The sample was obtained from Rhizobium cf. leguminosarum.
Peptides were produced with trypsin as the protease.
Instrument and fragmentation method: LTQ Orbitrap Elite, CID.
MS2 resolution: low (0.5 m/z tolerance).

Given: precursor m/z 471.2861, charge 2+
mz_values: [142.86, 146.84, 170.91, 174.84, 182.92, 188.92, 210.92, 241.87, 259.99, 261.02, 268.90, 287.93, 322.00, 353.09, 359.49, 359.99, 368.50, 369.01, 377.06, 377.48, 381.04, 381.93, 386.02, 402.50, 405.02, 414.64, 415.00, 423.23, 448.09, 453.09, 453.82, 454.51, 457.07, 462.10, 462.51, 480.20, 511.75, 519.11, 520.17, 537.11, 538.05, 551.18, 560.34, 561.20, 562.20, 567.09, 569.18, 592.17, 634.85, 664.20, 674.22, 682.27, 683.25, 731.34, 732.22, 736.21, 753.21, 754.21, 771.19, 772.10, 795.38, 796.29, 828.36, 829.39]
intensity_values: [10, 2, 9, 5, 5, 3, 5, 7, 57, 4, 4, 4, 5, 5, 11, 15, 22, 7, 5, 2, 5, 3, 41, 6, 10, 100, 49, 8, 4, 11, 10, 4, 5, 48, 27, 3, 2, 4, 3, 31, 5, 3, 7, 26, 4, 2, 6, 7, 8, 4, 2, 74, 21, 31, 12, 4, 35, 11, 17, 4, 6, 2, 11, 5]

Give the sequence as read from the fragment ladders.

Precursor at m/z 471.2861 and 2+, hence neutral mass 940.558 Da.

From a start of water plus a proton (19.018), the y ions read from the C-terminal end:
y2 259.99: +240.97 = a gap that may be K/Q + L/I (this step gives no order)
y4 462.10: +202.11 = a gap that may be A + M, or D + S, or T + T (this step gives no order)
y5 561.20: +99.10 = V
y6 674.22: +113.02 = L/I
y7 731.34: +57.12 = G
y8 828.36: +97.02 = P
From the last y ion to the whole peptide (MH+): 113.20 = L/I

b series from the N-terminal end, starting value H+ (1.007):
b ion 480.20: +479.19 = an unresolved gap
b ion 682.27: +202.07 = a gap that may be A + M, or D + S, or T + T (this step gives no order)
b ion 795.38: +113.11 = L/I
Subtracting water and the last b ion from MH+: 128.17 = K/Q

So far the sequence reads LPGLV<gap 202.07>L(K/Q), with masses in place of the unread parts. Any L could be I.

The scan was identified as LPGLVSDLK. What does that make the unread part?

Gap 202.07 -> SD (202.059)
Calculated mass 940.559 Da; observed 940.558 Da.

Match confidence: 0.99
Ions assigned:
- y(2)+, 259.99
- y(8)++, 414.64
- y(4)+, 462.10
- prec-H2O++, 462.51
- b(5)+, 480.20
- y(5)+, 561.20
- y(5)+ isotope, 562.20
- b(7)-H2O+, 664.20
- y(6)+, 674.22
- b(7)+, 682.27
- b(7)+ isotope, 683.25
- y(7)+, 731.34
- y(7)+ isotope, 732.22
- b(8)+, 795.38
- b(8)+ isotope, 796.29
- y(8)+, 828.36
- y(8)+ isotope, 829.39